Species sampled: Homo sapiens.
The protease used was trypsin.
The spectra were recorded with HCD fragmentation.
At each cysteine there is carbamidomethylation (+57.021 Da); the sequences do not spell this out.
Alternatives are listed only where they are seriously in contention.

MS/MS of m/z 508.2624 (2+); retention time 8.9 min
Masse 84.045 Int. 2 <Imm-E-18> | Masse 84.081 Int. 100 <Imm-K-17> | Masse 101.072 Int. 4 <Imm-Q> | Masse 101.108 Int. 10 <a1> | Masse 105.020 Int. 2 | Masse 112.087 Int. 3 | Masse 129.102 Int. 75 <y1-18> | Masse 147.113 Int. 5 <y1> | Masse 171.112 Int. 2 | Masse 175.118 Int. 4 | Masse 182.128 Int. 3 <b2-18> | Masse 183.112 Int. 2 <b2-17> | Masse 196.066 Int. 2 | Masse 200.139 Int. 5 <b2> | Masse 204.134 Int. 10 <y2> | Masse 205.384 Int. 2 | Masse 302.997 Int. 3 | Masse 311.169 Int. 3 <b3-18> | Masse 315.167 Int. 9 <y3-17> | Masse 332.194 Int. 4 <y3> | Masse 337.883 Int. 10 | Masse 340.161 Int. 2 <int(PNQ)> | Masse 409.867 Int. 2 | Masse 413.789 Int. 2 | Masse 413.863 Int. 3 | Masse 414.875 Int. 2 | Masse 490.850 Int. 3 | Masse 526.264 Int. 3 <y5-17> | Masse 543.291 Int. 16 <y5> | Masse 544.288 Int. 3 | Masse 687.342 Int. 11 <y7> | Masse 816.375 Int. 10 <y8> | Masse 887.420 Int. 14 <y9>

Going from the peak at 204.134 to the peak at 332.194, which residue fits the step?
Difference 128.060, in line with glutamine (Q) (residue mass 128.059).

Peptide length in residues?
Number of residues: 10.

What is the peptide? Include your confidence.
1. KAEGSPNQGK (99%)

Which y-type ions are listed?
y1, y2, y3, y5, y7, y8 and y9.

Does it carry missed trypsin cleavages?
1 altogether: after K1.

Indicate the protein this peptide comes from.
Ribosome-binding protein 1 (RRBP1, Q9P2E9), residues 579 to 588.